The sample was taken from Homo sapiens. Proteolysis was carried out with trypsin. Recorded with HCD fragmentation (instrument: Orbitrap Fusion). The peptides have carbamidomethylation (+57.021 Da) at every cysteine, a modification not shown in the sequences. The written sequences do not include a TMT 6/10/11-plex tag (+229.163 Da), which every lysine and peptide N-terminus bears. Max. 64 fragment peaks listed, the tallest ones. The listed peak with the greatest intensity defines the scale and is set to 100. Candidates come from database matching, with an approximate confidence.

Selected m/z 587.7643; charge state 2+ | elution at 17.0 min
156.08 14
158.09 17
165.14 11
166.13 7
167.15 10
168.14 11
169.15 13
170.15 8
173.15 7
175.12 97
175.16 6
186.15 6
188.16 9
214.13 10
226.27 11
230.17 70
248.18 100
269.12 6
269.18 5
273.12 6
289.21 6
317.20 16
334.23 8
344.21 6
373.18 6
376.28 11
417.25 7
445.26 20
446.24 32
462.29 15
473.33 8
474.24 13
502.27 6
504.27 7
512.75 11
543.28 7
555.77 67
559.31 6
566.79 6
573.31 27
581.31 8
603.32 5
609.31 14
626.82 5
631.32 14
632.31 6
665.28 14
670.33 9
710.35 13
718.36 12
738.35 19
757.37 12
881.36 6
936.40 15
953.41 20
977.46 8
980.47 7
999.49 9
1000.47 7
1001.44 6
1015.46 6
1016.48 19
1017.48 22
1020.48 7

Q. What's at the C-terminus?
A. R (arginine).

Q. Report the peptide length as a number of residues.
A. Peptide length = 7 residues.

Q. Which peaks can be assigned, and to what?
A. 175.12 y1 +R; 446.24 b2 +TD; 609.31 b3 +Y; 738.35 b4 +E; 158.09 y1-17; 273.12 y2-17; 665.28 y5-64; 581.31 a3; 710.35 a4; 555.77 precursor-64(2+); 230.17 intact tag

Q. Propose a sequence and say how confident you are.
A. {"TDYEM[Oxidation]DR": 0.95}